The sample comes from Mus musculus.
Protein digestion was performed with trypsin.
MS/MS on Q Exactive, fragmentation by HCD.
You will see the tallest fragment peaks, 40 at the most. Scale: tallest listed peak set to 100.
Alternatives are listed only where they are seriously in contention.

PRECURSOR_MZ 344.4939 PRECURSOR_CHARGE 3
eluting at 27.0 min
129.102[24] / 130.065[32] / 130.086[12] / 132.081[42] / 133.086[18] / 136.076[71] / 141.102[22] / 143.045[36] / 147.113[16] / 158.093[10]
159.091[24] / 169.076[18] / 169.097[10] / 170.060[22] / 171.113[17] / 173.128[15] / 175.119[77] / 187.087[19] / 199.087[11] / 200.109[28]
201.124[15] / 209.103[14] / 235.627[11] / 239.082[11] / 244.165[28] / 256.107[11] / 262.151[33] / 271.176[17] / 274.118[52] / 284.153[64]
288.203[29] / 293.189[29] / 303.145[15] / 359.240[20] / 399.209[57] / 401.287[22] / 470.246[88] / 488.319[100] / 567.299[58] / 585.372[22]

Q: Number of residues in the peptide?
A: Peptide length = 8 residues.

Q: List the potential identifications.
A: DWYPAHSR (prob. 0.99)

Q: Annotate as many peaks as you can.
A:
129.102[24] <?> / 130.065[32] <?> / 130.086[12] <?> / 132.081[42] <?> / 133.086[18] <?> / 136.076[71] <imm(Y)> / 141.102[22] <internal PA-CO> / 143.045[36] <?> / 147.113[16] <?> / 158.093[10] <y1-NH3>
159.091[24] <imm(W)> / 169.076[18] <?> / 169.097[10] <internal PA> / 170.060[22] <?> / 171.113[17] <?> / 173.128[15] <?> / 175.119[77] <y1> / 187.087[19] <?> / 199.087[11] <?> / 200.109[28] <y3++>
201.124[15] <?> / 209.103[14] <internal AH> / 235.627[11] <y4++> / 239.082[11] <?> / 244.165[28] <?> / 256.107[11] <?> / 262.151[33] <y2> / 271.176[17] <?> / 274.118[52] <a2> / 284.153[64] <y5++>
288.203[29] <?> / 293.189[29] <?> / 303.145[15] <?> / 359.240[20] <?> / 399.209[57] <y3> / 401.287[22] <?> / 470.246[88] <y4> / 488.319[100] <?> / 567.299[58] <y5> / 585.372[22] <?>

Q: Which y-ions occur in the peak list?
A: y1, y2, y3, y4 and y5.

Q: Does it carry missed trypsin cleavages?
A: The peptide contains none.